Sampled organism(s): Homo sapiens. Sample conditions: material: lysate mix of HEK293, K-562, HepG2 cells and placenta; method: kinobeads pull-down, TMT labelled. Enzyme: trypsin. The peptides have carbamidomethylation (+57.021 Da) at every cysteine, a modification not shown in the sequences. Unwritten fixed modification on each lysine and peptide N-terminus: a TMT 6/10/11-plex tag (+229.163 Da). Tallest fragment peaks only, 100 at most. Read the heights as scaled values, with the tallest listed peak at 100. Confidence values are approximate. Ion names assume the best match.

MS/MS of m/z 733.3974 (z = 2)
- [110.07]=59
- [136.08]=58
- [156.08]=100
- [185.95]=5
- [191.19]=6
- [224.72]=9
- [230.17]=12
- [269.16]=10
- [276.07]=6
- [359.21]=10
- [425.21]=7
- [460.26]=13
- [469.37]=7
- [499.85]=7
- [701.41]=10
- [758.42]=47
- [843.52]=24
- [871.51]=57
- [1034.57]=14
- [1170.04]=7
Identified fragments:
156.08,y1
269.16,y2
359.21,b1
460.26,b2
701.41,b4
758.42,b5
871.51,b6
1034.57,b7
843.52,a6
110.07,immonium H
136.08,immonium Y
230.17,intact tag
Candidates, best first:
1. ETLQGLYYLH - confident
Elemental formula: C66[13C]4H105N14[15N]O19; Theoretical neutral mass: 1464.7816 Da; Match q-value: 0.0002; Protein match: Mitogen-activated protein kinase kinase kinase kinase 3 (MAP4K3, Q8IVH8); Location: 119-128; Observed mass: 1464.780 Da; Cleavage: one end was not made by the enzyme; Residues the ladder does not order: L3-Q4